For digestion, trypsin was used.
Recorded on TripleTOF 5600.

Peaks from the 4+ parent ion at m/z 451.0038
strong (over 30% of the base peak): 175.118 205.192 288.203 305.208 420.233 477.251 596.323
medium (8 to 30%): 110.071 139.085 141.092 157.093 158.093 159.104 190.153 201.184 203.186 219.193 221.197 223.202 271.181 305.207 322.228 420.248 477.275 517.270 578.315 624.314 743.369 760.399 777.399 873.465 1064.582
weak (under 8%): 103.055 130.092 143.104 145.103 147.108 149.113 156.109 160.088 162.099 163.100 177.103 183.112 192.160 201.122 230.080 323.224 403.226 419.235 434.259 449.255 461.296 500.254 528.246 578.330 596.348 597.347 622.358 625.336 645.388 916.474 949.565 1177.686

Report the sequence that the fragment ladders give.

The precursor appears at m/z 451.0038 with charge 4+; its neutral mass is 1799.986 Da.

The y ladder begins at 19.018 (water plus a proton) and is read from the C-terminus:
y1 175.118: +156.100 = R
y2 288.203: +113.085 = L/I
y3 403.226: +115.023 = D
y4 517.270: +114.044 = N
y5 949.565: +432.295 = K(+304.21)
y6 1064.582: +115.017 = D
y7 1177.686: +113.104 = L/I
The whole peptide (MH+) lies 623.31 above the last y ion, matching unidentified residues

b series read N-terminus first; origin at a proton (1.007):
b1 420.233: +419.226 = D with the terminal +304.21
b2 477.251: +57.018 = G
b3 624.314: +147.063 = F

The assignment is [iTRAQ8plex]-DGFIDK[iTRAQ8plex]NDLR, and calculation gives its mass as 1799.999 Da. Caveat: nothing in these steps tells L from I.

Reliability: secure
Identified fragments:
158.093,y1-17
175.118,y1
271.181,y2-17
288.203,y2
305.208,whole tag
403.226,y3
420.233,b1
449.255,a2
477.251,b2
500.254,y4-17
517.270,y4
596.323,a3
624.314,b3
777.399,int. DK[iTRAQ8plex]ND
949.565,y5
1064.582,y6
1177.686,y7